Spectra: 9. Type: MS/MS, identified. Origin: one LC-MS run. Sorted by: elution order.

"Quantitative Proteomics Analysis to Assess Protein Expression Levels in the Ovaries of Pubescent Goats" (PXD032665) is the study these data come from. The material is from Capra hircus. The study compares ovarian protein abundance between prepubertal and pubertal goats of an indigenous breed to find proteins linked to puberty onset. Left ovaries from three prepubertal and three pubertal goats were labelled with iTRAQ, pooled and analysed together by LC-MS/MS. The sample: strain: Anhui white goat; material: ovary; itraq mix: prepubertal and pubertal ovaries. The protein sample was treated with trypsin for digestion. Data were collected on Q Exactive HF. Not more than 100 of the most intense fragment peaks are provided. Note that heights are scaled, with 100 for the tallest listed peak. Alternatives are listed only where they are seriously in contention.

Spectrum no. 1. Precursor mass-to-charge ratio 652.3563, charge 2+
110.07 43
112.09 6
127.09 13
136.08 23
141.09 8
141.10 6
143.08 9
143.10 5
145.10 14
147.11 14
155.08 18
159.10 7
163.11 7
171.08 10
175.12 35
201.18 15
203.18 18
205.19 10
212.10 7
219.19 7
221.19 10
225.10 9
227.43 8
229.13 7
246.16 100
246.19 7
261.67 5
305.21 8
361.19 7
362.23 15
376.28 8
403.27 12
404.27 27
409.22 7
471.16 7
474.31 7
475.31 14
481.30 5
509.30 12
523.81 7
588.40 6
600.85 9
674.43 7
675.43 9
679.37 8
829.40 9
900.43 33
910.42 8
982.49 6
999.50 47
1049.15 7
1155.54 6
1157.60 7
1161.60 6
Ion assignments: y1 +R 175.12; y2 +A 246.16; y3 +D 361.19; y7 829.40; y8 +A 900.43; b2 +(+304.21)-VA 475.31; b3 +L 588.40; b4 +S 675.43; y2-NH3 229.13; a1 376.28; internal ALSH 409.22; internal SHMD 471.16; immonium H 110.07; immonium R-NH3 112.09
Candidates:
- (+304.21)-VALSHMDAR: 0.99

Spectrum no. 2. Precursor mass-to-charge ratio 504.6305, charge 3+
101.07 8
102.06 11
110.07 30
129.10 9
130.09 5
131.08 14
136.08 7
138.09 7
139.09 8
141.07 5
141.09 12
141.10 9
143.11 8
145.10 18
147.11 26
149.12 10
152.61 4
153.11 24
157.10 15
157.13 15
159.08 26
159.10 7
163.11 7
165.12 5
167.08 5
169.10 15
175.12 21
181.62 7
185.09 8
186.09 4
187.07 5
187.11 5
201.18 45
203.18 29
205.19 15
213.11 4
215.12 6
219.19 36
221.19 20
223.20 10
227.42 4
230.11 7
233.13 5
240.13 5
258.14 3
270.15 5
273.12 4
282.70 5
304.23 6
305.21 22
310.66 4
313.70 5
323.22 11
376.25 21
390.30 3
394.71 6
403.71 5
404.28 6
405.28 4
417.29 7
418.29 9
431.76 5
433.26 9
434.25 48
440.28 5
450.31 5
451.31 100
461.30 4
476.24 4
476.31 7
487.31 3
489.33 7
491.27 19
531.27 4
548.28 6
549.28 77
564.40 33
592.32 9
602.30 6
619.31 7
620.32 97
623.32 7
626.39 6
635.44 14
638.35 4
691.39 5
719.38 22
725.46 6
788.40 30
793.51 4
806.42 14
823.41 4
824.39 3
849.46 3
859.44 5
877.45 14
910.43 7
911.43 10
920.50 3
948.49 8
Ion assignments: y1 +K(+304.21) 451.31; y2 +L 564.40; y2^2 282.70; y3 +A 635.44; y5 +SA 793.51; b1 +(+304.21)-E 434.25; b2 +D 549.28; b3 +A 620.32; b4 +V 719.38; b5 +S 806.42; b6 +A 877.45; b7 +A 948.49; b2-H2O 531.27; b3-H2O 602.30; b5-H2O 788.40; b6-H2O 859.44; a3 592.32; a4 691.39; a6 849.46; internal SAA 230.11; internal AVS-H2O 240.13; internal AVS 258.14; immonium E 102.06; tag ion 305.21
Candidates:
- (+304.21)-EDAVSAALK(+304.21): 0.99

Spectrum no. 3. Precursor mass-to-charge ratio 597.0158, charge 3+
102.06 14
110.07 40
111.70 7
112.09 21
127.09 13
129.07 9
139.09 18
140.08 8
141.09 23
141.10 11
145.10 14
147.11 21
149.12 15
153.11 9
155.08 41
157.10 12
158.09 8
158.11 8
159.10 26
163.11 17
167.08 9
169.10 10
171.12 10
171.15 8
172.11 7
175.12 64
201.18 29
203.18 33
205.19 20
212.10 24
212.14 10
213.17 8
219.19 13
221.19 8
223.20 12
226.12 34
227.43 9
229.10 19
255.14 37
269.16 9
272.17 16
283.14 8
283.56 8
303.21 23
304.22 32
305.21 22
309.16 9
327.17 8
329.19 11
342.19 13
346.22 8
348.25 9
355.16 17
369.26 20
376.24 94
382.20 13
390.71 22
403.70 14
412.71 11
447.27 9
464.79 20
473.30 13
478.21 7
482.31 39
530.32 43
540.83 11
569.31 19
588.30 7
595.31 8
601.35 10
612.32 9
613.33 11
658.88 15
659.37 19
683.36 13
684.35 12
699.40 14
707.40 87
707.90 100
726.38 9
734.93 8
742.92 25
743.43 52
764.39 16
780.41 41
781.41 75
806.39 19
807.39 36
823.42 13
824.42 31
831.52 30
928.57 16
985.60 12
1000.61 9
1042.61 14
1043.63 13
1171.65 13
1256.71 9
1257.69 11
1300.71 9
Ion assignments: y1 +R 175.12; y2 +P 272.17; y4 +PL 482.31; y13^2 658.88; y14^2 +P 707.40; b1 +(+304.21)-A 376.24; b2 +P 473.30; b3 +G 530.32; b4 +A 601.35; y1-NH3 158.09; y2-NH3 255.14; y7-NH3 831.52; y8-NH3 928.57; y8-NH3^2 464.79; y9-NH3 985.60; y10-NH3 1042.61; y11-NH3 1171.65; internal GGP 212.10; internal PGA 226.12; internal PGAE 355.16; immonium E 102.06; immonium R-NH3 112.09; tag ion 305.21; y13^2 M+1 659.37; y14^2 M+1 707.90
Candidates:
- (+304.21)-APGAEGGPPLRPLPR: 0.99

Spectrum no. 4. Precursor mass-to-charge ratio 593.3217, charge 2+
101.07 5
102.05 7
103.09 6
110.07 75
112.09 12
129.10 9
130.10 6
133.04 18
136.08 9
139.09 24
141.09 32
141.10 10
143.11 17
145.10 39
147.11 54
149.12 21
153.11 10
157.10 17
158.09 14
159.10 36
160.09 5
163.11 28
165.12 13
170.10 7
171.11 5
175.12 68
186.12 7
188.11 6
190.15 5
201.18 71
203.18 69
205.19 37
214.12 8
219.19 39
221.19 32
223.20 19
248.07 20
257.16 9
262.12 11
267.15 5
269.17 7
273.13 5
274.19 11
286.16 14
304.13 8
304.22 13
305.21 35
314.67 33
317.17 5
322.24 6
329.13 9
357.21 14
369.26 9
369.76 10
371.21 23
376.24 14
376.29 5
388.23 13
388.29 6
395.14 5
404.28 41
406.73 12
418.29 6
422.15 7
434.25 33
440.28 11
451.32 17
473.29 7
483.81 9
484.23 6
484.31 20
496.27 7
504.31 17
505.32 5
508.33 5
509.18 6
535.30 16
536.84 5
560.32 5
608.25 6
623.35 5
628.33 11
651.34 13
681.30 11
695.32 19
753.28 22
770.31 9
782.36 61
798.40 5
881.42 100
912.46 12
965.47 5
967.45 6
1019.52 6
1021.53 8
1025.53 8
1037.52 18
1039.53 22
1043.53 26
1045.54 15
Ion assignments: y1 +R 175.12; y2 +V 274.19; y3 +N 388.23; y4 +F 535.30; y5 +C(+57.02) 695.32; y6 +S 782.36; b1 +(+304.21)-V 404.28; b3 +SC(+57.02) 651.34; b4 +F 798.40; b5 +N 912.46; y1-NH3 158.09; y2-NH3 257.16; y3-NH3 371.21; a1 376.29; a3 623.35; immonium R-NH3 112.09; immonium C(cam) 133.04; tag ion 305.21
Candidates:
- (+304.21)-VSC(+57.02)FNVR: 0.99

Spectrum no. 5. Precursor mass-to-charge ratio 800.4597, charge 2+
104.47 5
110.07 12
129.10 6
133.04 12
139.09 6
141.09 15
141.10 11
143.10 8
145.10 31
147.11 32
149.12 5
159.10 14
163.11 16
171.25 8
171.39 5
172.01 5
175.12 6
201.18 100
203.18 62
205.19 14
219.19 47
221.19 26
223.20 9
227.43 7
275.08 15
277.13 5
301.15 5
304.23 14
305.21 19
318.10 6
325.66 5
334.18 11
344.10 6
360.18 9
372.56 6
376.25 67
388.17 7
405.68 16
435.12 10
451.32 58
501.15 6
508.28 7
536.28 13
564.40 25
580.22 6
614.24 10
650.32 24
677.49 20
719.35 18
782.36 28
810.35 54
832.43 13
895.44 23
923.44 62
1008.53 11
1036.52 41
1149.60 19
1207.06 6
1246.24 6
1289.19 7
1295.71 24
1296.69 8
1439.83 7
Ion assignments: y1 +K(+304.21) 451.32; y2 +L 564.40; y3 +L 677.49; b1 +(+304.21)-A 376.25; b2 +C(+57.02) 536.28; b3 +N 650.32; b4 +C(+57.02) 810.35; b5 +L 923.44; b6 +L 1036.52; b7 +L 1149.60; a2 508.28; a4 782.36; a5 895.44; internal NC(+57.02)L 388.17; immonium C(cam) 133.04; tag ion 305.21
Candidates:
- (+304.21)-AC(+57.02)NC(+57.02)LLLK(+304.21): 0.99

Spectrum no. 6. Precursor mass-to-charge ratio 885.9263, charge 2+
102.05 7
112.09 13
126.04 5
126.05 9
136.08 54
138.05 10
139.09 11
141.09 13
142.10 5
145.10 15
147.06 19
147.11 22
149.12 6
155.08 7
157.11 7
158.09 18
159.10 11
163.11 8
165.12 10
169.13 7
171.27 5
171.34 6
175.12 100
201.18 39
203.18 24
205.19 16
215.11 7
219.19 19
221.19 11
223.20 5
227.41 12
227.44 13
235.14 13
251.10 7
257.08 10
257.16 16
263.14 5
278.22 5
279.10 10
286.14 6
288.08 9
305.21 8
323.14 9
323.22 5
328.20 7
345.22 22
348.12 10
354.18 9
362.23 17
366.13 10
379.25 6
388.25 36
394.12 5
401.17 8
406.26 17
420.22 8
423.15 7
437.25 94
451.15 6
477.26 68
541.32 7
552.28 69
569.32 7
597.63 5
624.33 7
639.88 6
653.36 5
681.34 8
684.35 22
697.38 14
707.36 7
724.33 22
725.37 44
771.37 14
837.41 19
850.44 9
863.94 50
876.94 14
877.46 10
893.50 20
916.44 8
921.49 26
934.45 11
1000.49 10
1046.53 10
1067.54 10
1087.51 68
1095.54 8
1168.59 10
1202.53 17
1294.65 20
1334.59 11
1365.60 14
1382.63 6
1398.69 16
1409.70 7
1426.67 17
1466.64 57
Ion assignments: y1 +R 175.12; y3 +YV 437.25; y4 +D 552.28; y6 +GD 724.33; y7 +L 837.41; y8 +Y 1000.49; y9 +S 1087.51; y10 +D 1202.53; y11 +Y 1365.60; b1 +(+304.21)-T 406.26; b2 +Y 569.32; b3 +D 684.35; b4 +S 771.37; b5 +Y 934.45; b9 1334.59; y1-H2O 157.11; y1-NH3 158.09; y2-NH3 257.16; y3-NH3 420.22; b5-H2O 916.44; a2 541.32; parent-H2O^2 876.94; internal LGD 286.14; internal GDD 288.08; internal YDS-H2O 348.12; internal YDS 366.13; internal DDY 394.12; internal LGDD 401.17; internal GDDY 451.15; immonium R-NH3 112.09; immonium Y 136.08
Candidates:
- (+304.21)-TYDSYLGDDYVR: 0.99

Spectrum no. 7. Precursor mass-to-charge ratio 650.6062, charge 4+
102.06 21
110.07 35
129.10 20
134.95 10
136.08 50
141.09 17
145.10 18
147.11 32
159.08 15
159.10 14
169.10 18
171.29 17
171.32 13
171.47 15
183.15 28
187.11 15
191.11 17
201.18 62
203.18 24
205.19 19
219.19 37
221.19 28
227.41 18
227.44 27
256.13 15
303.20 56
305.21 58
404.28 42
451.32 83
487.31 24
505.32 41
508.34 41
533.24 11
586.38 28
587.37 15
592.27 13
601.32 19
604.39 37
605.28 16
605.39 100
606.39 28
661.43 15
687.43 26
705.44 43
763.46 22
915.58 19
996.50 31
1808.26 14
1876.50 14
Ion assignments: y1 +K(+304.21) 451.32; y2 +G 508.34; y3 +P 605.39; y3^2 303.20; y5 +SA 763.46; b1 +(+304.21)-V 404.28; b2 +T 505.32; b3 +V 604.39; b4 +T 705.44; b6 +PI 915.58; y3-H2O 587.37; b2-H2O 487.31; b3-H2O 586.38; b4-H2O 687.43; internal SA 159.08; internal AP 169.10; internal VS 187.11; internal SAP 256.13; immonium E 102.06; immonium Y 136.08
Candidates:
- (+304.21)-VTVTPIYDDGEGVSVSAPGK(+304.21): 0.90

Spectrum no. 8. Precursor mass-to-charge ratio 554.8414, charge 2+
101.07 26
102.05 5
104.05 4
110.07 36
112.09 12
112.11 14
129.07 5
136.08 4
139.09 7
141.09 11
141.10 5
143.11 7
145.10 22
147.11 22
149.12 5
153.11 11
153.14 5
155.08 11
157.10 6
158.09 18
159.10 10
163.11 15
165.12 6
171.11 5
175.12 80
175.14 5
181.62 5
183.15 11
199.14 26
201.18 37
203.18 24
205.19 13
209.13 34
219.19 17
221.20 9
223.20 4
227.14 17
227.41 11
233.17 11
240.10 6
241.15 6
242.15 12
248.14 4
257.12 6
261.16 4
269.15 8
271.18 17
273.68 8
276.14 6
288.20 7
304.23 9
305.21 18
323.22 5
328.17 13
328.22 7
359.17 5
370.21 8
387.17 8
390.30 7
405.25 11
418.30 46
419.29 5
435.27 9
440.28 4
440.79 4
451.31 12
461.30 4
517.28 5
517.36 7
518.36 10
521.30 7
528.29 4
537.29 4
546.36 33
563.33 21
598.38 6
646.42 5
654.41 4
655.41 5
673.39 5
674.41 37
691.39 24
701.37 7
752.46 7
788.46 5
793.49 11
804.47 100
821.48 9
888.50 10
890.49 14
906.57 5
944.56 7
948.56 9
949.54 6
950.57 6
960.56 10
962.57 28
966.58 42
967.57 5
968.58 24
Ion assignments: y1 +R 175.12; y2 +L 288.20; y3 +F 435.27; y4 +Q 563.33; y6 +GA 691.39; b1 +(+304.21)-L 418.30; b3 +GA 546.36; b5 +QF 821.48; y1-NH3 158.09; y2-NH3 271.18; a1 390.30; a3 518.36; a5 793.49; immonium Q 101.07; immonium R-NH3 112.09
Candidates:
- (+304.21)-LGAQFLR: 0.95

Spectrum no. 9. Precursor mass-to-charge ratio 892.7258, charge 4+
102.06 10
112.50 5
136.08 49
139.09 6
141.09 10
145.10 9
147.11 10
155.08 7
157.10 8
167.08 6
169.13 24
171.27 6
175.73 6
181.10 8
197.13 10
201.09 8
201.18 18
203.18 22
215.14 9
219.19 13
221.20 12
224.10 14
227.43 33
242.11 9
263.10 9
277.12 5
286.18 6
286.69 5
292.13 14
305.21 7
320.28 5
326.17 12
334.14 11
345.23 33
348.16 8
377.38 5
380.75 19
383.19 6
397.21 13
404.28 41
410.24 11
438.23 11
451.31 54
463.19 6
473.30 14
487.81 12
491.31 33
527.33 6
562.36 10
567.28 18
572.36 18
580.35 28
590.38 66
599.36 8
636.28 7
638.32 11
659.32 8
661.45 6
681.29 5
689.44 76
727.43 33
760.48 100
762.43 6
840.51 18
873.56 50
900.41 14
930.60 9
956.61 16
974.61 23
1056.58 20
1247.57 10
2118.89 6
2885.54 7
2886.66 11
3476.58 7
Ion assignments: y1 +K(+304.21) 451.31; y2 +E 580.35; y3 +F 727.43; y4 +L 840.51; y6 +SE 1056.58; b1 +(+304.21)-V 404.28; b2 +S 491.31; b3 +V 590.38; b4 +V 689.44; b5 +A 760.48; b6 +L 873.56; b7 +T 974.61; b2-H2O 473.30; b3-H2O 572.36; b7-H2O 956.61; internal GP 155.08; internal PV-CO 169.13; internal PV 197.13; internal PSG 242.11; internal FD 263.10; internal AFD 334.14; immonium E 102.06; immonium Y 136.08; tag ion 305.21
Candidates:
- (+304.21)-VSVVALTPSGPVEAFDFAEYQSELFEK(+304.21): 0.90